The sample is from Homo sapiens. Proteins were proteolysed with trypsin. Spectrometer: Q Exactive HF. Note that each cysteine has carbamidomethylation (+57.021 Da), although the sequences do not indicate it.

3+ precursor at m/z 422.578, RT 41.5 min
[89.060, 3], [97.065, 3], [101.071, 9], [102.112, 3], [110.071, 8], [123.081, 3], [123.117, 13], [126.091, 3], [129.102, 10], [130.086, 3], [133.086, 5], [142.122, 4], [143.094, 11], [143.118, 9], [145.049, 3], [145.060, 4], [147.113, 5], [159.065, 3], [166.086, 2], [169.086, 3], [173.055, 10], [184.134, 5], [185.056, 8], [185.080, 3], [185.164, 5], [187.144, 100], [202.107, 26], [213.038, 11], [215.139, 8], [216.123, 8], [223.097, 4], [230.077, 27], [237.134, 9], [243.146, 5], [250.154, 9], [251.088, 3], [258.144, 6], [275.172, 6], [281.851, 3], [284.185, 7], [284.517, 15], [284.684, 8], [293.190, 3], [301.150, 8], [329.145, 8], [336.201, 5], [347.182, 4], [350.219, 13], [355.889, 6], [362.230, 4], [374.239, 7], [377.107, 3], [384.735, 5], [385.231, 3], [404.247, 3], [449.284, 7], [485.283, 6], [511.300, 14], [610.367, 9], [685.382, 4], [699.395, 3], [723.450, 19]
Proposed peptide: TLDGGVLVHVQK (prob. 99%)
Modifications: none
Molecular formula: C56H96N16O17
Backbone bonds with an ion: 7 of 11
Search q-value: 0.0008
Protein match: Fatty acid-binding protein, adipocyte (FABP4, P15090)
Neutral mass: 1264.712 Da
Ions assigned:
* 101.071 = immonium Q
* 110.071 = immonium H
* 129.102 = y(1)-18
* 130.086 = y(1)-17
* 147.113 = y(1)
* 187.144 = a(2)
* 215.139 = b(2)
* 230.077 = internal DGG
* 258.144 = y(2)-17
* 275.172 = y(2)
* 329.145 = internal DGGV
* 336.201 = internal VHV
* 350.219 = internal LVH
* 362.230 = y(6)^2
* 374.239 = y(3)
* 449.284 = internal VLVH
* 511.300 = y(4)
* 610.367 = y(5)
* 723.450 = y(6)